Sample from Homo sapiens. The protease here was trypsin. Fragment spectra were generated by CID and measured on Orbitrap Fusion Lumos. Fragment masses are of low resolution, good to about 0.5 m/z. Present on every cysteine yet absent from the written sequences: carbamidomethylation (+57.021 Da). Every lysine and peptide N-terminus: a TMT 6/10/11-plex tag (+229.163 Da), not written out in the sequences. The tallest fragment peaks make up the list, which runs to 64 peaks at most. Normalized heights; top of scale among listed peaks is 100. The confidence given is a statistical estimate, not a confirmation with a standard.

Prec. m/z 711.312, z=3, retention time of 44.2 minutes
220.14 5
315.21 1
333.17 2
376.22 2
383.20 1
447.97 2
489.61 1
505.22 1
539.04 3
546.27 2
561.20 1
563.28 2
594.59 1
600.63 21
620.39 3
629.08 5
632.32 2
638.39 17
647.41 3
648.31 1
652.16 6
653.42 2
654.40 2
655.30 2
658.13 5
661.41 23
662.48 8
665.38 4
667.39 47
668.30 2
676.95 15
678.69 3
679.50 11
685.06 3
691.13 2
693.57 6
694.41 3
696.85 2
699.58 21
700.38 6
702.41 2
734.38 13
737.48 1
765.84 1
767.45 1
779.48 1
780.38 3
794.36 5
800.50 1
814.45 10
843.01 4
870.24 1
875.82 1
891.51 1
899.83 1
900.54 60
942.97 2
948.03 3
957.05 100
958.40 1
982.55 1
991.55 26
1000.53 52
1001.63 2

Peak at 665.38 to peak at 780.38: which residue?
Gap of 115.00 observed, consistent with residue mass 115.03 for aspartate (D).

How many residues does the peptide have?
17 residues.

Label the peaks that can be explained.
{"220.14": "y2", "665.38": "y6", "780.38": "y7", "654.40": "b4", "539.04": "b8^2+", "620.39": "b9^2+", "676.95": "b10^2+", "734.38": "b11^2+", "814.45": "b12^2+", "843.01": "b13^2+", "900.54": "b14^2+", "600.63": "b14^3+", "957.05": "b15^2+", "638.39": "b15^3+", "1000.53": "b16^2+", "667.39": "b16^3+", "647.41": "y6-H2O", "948.03": "b15-H2O^2+", "991.55": "b16-H2O^2+", "648.31": "y6-H2O isotope"}

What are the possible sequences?
1) GHDDLGDHYLDCGDLSN (almost certain)